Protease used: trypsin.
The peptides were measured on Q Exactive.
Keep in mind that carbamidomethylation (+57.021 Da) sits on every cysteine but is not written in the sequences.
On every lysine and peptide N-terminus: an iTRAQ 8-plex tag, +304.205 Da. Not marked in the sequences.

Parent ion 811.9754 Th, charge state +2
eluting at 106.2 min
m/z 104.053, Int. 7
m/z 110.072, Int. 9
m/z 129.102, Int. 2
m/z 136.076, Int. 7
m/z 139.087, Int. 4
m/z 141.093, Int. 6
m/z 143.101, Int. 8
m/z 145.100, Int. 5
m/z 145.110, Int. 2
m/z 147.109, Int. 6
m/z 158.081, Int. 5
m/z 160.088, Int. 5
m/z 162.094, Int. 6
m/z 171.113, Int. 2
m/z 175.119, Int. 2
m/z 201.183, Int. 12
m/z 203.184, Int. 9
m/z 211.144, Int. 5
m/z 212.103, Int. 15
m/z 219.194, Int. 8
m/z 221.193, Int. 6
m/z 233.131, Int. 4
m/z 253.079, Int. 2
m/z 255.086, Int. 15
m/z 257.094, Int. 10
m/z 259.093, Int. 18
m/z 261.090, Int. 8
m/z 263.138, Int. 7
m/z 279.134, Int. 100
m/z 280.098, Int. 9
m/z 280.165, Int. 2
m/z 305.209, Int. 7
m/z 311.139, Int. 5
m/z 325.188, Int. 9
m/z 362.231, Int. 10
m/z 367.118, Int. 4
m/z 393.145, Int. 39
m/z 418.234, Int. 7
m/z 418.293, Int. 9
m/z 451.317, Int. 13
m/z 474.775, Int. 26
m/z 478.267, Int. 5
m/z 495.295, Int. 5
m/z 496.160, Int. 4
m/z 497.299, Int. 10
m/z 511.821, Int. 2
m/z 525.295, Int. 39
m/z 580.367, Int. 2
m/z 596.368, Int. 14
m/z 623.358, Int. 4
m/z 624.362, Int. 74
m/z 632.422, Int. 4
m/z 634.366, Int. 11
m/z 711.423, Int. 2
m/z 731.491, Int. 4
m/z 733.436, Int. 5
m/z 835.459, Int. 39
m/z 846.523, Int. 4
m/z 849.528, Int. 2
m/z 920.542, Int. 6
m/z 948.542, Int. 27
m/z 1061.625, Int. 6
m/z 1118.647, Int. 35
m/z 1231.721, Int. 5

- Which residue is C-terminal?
  Tyrosine (Y).

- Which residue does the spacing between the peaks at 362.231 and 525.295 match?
  Gap: 163.064 | Match: tyrosine (Y) | Residue mass: 163.063

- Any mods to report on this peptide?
  The answer is no.

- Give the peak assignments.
  279.13 [y2 +PY]; 362.23 [b1 +G]; 525.30 [b2 +Y]; 624.36 [b3 +V]; 835.46 [b5 +PN]; 948.54 [b6 +L]; 1061.63 [b7 +L]; 1118.65 [b8 +G]; 1231.72 [b9 +I]; 497.30 [a2]; 596.37 [a3]; 920.54 [a6]; 171.11 [internal LG]; 211.14 [internal IP]; 212.10 [internal PN]; 263.14 [internal YV]; 325.19 [internal PNL]; 136.08 [immonium Y]; 305.21 [whole tag]

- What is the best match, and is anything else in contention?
  GYVPNLLGIIPY, probability 99%